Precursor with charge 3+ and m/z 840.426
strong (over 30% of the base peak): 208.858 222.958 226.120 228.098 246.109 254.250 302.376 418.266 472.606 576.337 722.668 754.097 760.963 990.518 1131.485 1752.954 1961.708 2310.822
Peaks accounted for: [(990.52, "y10"), (418.27, "y4"), (1131.49, "b11"), (576.34, "y6"), (246.11, "b3"), (228.10, "b3-18")]
Rank 1: TGSIDMVDSPQLATLADEVSASLAK
Match probability: 60%
Close rivals: none found

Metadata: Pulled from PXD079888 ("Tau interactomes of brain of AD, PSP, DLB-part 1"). This sample is of Homo sapiens origin. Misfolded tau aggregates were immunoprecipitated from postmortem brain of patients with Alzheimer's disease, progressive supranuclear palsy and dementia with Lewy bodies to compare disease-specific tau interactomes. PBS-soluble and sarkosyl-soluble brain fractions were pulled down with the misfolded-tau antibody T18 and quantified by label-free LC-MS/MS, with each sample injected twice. Sample conditions: material: postmortem brain; clinical group: dementia with Lewy bodies; treatment: pull-down with T18 anti-misfolded tau antibody. Digest: trypsin. Setup: Q Exactive, HCD.